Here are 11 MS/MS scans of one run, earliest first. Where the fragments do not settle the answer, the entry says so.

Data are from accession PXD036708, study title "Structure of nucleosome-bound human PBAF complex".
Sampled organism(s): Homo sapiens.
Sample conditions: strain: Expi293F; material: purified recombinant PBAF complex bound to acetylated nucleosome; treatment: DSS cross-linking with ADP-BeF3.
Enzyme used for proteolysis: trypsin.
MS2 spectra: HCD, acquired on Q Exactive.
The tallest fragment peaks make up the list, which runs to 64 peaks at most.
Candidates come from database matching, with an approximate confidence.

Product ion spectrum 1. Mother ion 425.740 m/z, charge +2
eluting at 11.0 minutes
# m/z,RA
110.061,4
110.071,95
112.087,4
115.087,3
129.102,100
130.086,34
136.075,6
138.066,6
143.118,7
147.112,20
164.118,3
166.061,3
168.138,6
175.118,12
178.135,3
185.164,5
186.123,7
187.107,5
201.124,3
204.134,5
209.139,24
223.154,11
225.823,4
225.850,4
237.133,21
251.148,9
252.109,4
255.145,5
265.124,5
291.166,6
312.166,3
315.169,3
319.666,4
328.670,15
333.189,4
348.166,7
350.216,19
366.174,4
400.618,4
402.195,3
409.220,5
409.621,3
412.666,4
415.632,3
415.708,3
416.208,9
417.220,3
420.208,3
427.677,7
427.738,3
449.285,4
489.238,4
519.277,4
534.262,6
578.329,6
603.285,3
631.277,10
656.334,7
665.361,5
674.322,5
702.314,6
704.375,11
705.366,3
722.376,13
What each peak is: nothing assigned
ID: no reliable match

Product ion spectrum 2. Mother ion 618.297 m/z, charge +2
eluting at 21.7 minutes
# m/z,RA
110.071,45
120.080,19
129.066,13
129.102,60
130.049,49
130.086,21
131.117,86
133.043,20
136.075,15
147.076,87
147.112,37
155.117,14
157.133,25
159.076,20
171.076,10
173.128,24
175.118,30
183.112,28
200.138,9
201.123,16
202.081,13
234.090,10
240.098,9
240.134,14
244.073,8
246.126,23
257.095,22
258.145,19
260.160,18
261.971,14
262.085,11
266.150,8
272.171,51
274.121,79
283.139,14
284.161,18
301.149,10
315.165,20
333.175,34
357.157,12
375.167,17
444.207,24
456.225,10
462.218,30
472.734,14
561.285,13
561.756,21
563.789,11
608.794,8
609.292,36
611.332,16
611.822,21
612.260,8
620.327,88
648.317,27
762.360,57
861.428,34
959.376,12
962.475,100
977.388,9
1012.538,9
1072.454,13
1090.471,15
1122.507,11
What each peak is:
m/z 962.475: y8
m/z 274.121: b2
m/z 129.102: y1-H2O
m/z 762.360: y6
m/z 147.112: y1
m/z 609.292: precursor-H2O++
m/z 861.428: y7
m/z 333.175: y2
m/z 462.218: y3
m/z 648.317: y5
m/z 444.207: y3-H2O
m/z 246.126: a2
m/z 130.086: y1-NH3
m/z 561.756: y9++
m/z 133.043: Imm-C(cam)
m/z 315.165: y2-H2O
m/z 375.167: b3
m/z 472.734: y8-H2O++
m/z 283.139: internal-VNS-H2O
m/z 561.285: y4
m/z 1072.454: b9-NH3
m/z 357.157: b3-H2O
m/z 1122.507: y9
m/z 301.149: internal-VNS
m/z 456.225: b4-H2O
ID: LC(+57.02)TVNSVEE(+57.02)K (likely, 75%)

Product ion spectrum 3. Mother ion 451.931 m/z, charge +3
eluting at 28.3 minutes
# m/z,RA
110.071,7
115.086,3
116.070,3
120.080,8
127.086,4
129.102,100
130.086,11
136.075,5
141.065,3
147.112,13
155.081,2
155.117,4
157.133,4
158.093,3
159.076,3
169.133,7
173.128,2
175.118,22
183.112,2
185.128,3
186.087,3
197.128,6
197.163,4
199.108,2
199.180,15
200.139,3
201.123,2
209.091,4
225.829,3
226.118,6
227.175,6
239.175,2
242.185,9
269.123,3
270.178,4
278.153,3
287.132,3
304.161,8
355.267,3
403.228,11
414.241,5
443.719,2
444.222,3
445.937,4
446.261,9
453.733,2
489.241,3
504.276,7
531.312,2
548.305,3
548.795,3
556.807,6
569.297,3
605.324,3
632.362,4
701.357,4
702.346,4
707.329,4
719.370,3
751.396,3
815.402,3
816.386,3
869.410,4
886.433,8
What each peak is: nothing assigned
ID: none found

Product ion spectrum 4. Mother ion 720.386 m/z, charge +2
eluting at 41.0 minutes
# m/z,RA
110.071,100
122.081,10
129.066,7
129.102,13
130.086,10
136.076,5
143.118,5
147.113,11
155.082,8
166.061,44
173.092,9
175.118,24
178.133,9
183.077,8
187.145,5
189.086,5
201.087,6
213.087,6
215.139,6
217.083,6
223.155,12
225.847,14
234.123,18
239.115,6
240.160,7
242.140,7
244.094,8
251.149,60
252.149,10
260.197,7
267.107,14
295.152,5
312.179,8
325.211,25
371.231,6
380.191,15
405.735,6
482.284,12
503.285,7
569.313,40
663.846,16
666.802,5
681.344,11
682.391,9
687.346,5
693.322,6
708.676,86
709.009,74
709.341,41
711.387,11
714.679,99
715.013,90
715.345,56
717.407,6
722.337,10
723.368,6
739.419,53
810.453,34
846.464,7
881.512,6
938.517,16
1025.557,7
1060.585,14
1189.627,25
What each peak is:
m/z 110.071: Imm-H
m/z 251.149: b2
m/z 1189.627: y10
m/z 663.846: y11++
m/z 380.191: b3
m/z 1060.585: y9
m/z 129.102: y1-H2O
m/z 223.155: a2
m/z 147.113: y1
m/z 711.387: precursor-H2O++
m/z 130.086: y1-NH3
m/z 846.464: y7
m/z 260.197: y2
m/z 503.285: y4
m/z 371.231: y3-NH3
m/z 717.407: y6
m/z 723.368: b6
ID: IHETIETIN(+0.98)QLK (toss-up, 60%) / IHETIETINQ(+0.98)LK (long shot, 35%)
These differ only in where the modification sits.
Source protein: SWI/SNF-related matrix-associated actin-dependent regulator of chromatin subfamily D member 1 (SMARCD1, Q96GM5); Residues: 424-435

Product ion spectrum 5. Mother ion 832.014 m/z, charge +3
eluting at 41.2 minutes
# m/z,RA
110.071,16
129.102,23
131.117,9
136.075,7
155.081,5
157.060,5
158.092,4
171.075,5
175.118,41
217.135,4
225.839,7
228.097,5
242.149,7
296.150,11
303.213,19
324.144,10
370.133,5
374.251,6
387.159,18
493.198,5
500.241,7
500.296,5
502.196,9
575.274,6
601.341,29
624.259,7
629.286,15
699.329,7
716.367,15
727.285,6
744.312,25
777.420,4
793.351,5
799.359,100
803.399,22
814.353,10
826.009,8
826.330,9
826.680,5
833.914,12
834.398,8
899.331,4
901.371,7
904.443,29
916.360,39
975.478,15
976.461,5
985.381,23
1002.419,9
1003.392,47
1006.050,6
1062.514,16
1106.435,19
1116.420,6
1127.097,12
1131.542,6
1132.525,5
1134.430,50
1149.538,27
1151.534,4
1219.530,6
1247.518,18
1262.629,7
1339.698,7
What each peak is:
m/z 799.359: precursor-H3PO4+++
m/z 1134.430: b10
m/z 1003.392: b9
m/z 175.118: y1
m/z 916.360: b8
m/z 904.443: y9-H3PO4
m/z 601.341: y6-H3PO4
m/z 1149.538: y12-H3PO4
m/z 744.312: b6
m/z 985.381: b9-H2O
m/z 803.399: y8-H3PO4
m/z 303.213: y2
m/z 1106.435: a10
m/z 1247.518: b11
m/z 387.159: b3
m/z 1062.514: y11-H3PO4
m/z 716.367: y7-H3PO4
m/z 629.286: b5
m/z 975.478: y10-H3PO4
m/z 814.353: y7
m/z 826.330: precursor-NH3+++
m/z 502.196: b9++
m/z 1002.419: y9
m/z 826.009: precursor-H2O+++
m/z 901.371: y8
m/z 624.259: b11++
m/z 500.241: b4
m/z 1262.629: y13-H3PO4
m/z 374.251: y3
m/z 1116.420: b10-H2O
m/z 575.274: y12-H3PO4++
m/z 727.285: b6-NH3
m/z 370.133: b3-NH3
m/z 500.296: y5-H3PO4
m/z 493.198: b9-H2O++
m/z 899.331: b8-NH3
m/z 158.092: y1-NH3
ID: RDDIEDGDSMISSATSDTGS(+79.97)AKR (very likely, 95%)
Elemental formula: C93H157N30O46PS; Source protein: Protein polybromo-1 (PBRM1, Q86U86); Residues: 490-512; Residues whose order the peaks leave open: R1-D3, G7-D8, S12-A14, D17-S20

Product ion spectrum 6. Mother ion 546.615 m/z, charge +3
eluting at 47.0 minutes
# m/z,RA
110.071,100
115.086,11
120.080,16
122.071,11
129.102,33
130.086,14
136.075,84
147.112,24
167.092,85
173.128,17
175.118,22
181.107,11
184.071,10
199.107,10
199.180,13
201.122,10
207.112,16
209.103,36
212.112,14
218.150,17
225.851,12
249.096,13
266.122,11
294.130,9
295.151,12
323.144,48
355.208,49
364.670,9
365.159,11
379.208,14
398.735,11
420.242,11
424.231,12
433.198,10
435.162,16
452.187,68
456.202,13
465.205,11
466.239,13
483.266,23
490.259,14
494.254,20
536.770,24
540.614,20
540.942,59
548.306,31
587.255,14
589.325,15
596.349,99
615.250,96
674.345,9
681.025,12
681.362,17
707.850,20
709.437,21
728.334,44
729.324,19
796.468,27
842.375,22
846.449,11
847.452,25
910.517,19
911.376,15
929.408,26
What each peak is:
m/z 110.071: Imm-H
m/z 596.349: y5
m/z 615.250: b4
m/z 167.092: a1
m/z 136.075: Imm-Y
m/z 452.187: b3
m/z 540.942: precursor-NH3+++
m/z 355.208: y3
m/z 323.144: b2
m/z 728.334: b5
m/z 209.103: internal-HA
m/z 129.102: y1-H2O
m/z 796.468: y7
m/z 929.408: b7
m/z 147.112: y1
m/z 483.266: y4
m/z 842.375: b6
m/z 709.437: y6
m/z 540.614: precursor-H2O+++
m/z 910.517: y8
m/z 218.150: y2
m/z 435.162: b3-NH3
m/z 379.208: internal-LQH
m/z 130.086: y1-NH3
m/z 587.255: a4
m/z 456.202: b7-H2O++
m/z 466.239: y4-NH3
m/z 295.151: a2
m/z 266.122: internal-QH
m/z 465.205: b7++
m/z 398.735: y7++
m/z 181.107: internal-HA-CO
m/z 201.122: y2-NH3
m/z 364.670: b5++
ID: (+57.02)-HQEYLNSILQHAK (long shot, 35%) / H(+57.02)QEYLNSILQHAK (long shot, 30%) / HQE(+57.02)YLNSILQHAK (long shot, 10%)
These differ only in where the modification sits.

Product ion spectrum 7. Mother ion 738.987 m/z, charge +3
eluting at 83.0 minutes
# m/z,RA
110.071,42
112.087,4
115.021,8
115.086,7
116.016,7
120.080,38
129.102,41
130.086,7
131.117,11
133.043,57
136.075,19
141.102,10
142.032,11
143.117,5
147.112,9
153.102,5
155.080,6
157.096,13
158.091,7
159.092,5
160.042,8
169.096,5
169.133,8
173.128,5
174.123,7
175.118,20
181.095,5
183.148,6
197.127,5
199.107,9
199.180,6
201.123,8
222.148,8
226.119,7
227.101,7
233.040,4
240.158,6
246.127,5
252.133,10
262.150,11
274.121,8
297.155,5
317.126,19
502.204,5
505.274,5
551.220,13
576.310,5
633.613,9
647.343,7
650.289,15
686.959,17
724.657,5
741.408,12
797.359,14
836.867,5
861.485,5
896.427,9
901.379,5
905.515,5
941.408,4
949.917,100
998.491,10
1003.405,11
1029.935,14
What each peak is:
m/z 949.917: y15++
m/z 133.043: Imm-C(cam)
m/z 129.102: a1
m/z 120.080: Imm-F
m/z 175.118: y1
m/z 317.126: b2
m/z 686.959: y16+++
m/z 650.289: y5
m/z 797.359: y6
m/z 1029.935: y16++
m/z 551.220: y4
m/z 157.096: b1
m/z 262.150: y2
m/z 633.613: y15+++
m/z 896.427: y7
m/z 199.107: internal-PE-CO
m/z 227.101: internal-PE
m/z 158.091: y1-NH3
m/z 836.867: y13++
m/z 112.087: Imm-R-NH3
m/z 941.408: y15-NH3++
ID: (+43.01)-LC(+57.02)PENFRDEDVFVC(+57.02)ESR (very likely, 90%)
Elemental formula: C92H139N27O33S2; Source protein: Protein polybromo-1 (PBRM1, Q86U86); Residues: 1046-1062; Residues whose order the peaks leave open: P3-E4, N5-D10, C14-E15

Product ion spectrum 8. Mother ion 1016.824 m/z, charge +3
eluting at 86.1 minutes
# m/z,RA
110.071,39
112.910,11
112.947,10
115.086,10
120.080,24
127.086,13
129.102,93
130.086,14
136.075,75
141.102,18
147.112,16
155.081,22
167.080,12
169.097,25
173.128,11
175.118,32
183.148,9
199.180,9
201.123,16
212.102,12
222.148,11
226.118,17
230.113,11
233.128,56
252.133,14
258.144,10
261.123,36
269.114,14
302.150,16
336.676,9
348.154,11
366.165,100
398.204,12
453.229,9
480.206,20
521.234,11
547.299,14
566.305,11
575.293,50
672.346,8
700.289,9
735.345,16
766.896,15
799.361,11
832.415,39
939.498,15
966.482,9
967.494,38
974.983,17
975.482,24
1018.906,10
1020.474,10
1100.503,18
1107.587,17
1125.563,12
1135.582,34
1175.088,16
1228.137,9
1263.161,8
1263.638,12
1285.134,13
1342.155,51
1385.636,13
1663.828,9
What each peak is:
m/z 366.165: y3
m/z 136.075: Imm-Y
m/z 233.128: internal-PY-CO
m/z 1342.155: b26++
m/z 575.293: b5
m/z 832.415: b16++
m/z 967.494: b9
m/z 261.123: internal-PY
m/z 1135.582: b11
m/z 169.097: internal-AP
m/z 975.482: b19++ 13C
m/z 120.080: Imm-F
m/z 155.081: internal-PG
m/z 480.206: y4
m/z 141.102: internal-AP-CO
m/z 1100.503: y10
m/z 974.983: b19++
m/z 1107.587: a11
m/z 1175.088: b23++
m/z 302.150: internal-PGF
m/z 939.498: a9
m/z 766.896: b15++
m/z 269.114: y2
m/z 547.299: a5
m/z 1285.134: b25++
m/z 127.086: internal-PG-CO
m/z 1385.636: y13
m/z 1125.563: b22++
m/z 212.102: internal-NP
m/z 398.204: internal-PATQ
m/z 348.154: y3-H2O
m/z 230.113: internal-TQ
m/z 799.361: y7
m/z 336.676: b6++
m/z 1663.828: b16
m/z 700.289: y6
m/z 672.346: b6
ID: RPSYAPPPTPAPATQMPSTPGFVGYNPYS (very likely, 90%)
Elemental formula: C140H202N34O41S; Source protein: SWI/SNF-related matrix-associated actin-dependent regulator of chromatin subfamily E member 1 (SMARCE1, Q969G3); Residues: 4-32; Residues whose order the peaks leave open: R1-A5, P7-T9, P10-A11, P12-Q15, P17-T19, P20-F22, G24-Y25, Y28-S29

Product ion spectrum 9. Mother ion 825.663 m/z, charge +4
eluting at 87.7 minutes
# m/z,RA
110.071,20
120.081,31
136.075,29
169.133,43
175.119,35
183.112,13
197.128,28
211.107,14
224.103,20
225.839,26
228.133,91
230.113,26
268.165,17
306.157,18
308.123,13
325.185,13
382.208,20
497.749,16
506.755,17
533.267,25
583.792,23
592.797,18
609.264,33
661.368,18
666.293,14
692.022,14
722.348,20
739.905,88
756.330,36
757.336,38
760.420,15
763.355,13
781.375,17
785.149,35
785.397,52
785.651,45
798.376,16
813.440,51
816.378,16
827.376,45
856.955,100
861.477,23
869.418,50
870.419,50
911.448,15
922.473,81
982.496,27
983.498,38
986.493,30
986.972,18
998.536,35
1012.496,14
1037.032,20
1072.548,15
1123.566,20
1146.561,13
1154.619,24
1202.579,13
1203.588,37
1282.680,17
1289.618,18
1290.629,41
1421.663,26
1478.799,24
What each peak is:
m/z 856.955: y16++
m/z 739.905: y14++
m/z 922.473: y17++
m/z 813.440: y15++
m/z 175.119: y1
m/z 998.536: y9
m/z 120.081: Imm-F
m/z 986.493: y18++
m/z 1478.799: y14
m/z 1154.619: y11
m/z 861.477: y8
m/z 1037.032: y19++
m/z 110.071: Imm-H
m/z 224.103: b2-H2O
m/z 382.208: internal-PVAN
m/z 661.368: y6
m/z 1282.680: y12
m/z 268.165: internal-PVA
m/z 760.420: y7
m/z 1072.548: y20++
m/z 325.185: internal-PVQ
ID: (+43.01)-TPVANQSSNLTATQMSFPVQGVHTVAQTVSR (long shot, 25%)

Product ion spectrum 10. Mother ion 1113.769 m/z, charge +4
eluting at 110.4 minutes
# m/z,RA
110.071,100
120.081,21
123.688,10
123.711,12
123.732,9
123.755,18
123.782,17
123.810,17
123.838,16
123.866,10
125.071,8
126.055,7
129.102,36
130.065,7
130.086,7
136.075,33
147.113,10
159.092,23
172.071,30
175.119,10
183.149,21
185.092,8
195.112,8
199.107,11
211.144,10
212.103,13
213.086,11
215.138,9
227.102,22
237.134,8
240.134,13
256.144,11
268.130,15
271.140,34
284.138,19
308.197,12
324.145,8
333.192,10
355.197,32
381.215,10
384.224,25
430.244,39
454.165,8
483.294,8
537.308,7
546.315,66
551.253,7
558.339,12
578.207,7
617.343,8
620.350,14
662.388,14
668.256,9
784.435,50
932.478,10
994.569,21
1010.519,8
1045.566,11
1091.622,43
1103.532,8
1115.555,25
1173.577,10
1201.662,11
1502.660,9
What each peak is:
m/z 110.071: Imm-H
m/z 546.315: y9++
m/z 784.435: y6
m/z 1091.622: y9
m/z 430.244: y3
m/z 129.102: y1-H2O
m/z 271.140: b2
m/z 136.075: Imm-Y
m/z 355.197: internal-PEK
m/z 172.071: b1
m/z 384.224: b3
m/z 159.092: Imm-W
m/z 227.102: internal-PE
m/z 120.081: Imm-F
m/z 183.149: internal-PI-CO
m/z 994.569: y8
m/z 284.138: internal-PW
m/z 620.350: b5
m/z 662.388: internal-PPIPEK
m/z 308.197: internal-PPI
m/z 558.339: y4
m/z 213.086: internal-PD
m/z 199.107: internal-PE-CO
m/z 256.144: internal-PW-CO
m/z 147.113: y1
m/z 333.192: y2
m/z 1173.577: b9
m/z 211.144: internal-PI
m/z 1502.660: b25++
m/z 195.112: internal-PP
m/z 237.134: internal-VH
m/z 185.092: internal-PD-CO
m/z 483.294: b4
m/z 324.145: internal-HW
m/z 1010.519: b8
m/z 454.165: internal-HSND
m/z 130.086: y1-NH3
m/z 578.207: internal-PDSYD
m/z 537.308: y9-H2O++
ID: (+43.01)-QVLVHWGFYPDSYDTWVHSNDVDAEIEDPPIPEKPWK (toss-up, 40%)

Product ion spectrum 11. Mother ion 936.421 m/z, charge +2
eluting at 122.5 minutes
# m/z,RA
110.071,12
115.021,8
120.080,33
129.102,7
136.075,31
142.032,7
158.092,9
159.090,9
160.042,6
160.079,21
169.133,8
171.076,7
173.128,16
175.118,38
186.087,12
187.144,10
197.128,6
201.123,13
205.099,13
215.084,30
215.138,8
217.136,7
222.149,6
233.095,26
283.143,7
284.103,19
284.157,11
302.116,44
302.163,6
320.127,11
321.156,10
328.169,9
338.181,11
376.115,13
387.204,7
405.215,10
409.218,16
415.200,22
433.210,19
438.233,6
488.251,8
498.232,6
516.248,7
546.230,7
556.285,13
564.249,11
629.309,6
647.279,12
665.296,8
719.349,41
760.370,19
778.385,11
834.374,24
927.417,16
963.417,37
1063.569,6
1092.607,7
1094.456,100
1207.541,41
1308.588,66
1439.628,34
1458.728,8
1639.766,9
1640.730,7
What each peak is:
m/z 1094.456: y8
m/z 1308.588: y10
m/z 302.116: b3-H2O
m/z 1207.541: y9
m/z 719.349: y5
m/z 175.118: y1
m/z 963.417: y7
m/z 1439.628: y11
m/z 120.080: Imm-F
m/z 136.075: Imm-Y
m/z 215.084: b2-H2O
m/z 233.095: b2
m/z 834.374: y6
m/z 415.200: b4-H2O
m/z 760.370: b7-H2O
m/z 433.210: b4
m/z 173.128: internal-SL-CO
m/z 409.218: y3
m/z 927.417: precursor-H2O++
m/z 201.123: internal-SL
m/z 205.099: a2
m/z 556.285: y4
m/z 376.115: internal-MED
m/z 564.249: b5
m/z 338.181: y2
m/z 320.127: b3
m/z 778.385: b7
m/z 187.144: internal-TI-CO
m/z 321.156: y2-NH3
m/z 405.215: a4
m/z 158.092: y1-NH3
m/z 665.296: b6
m/z 215.138: internal-TI
m/z 197.128: internal-TI-H2O
ID: MTSLMTIMEDYFAYR (near certain, 99%)
Elemental formula: C83H126N18O25S3; Source protein: SWI/SNF-related matrix-associated actin-dependent regulator of chromatin subfamily A member 4 (SMARCA4, P51532); Residues: 1105-1119; Residues whose order the peaks leave open: M1-T2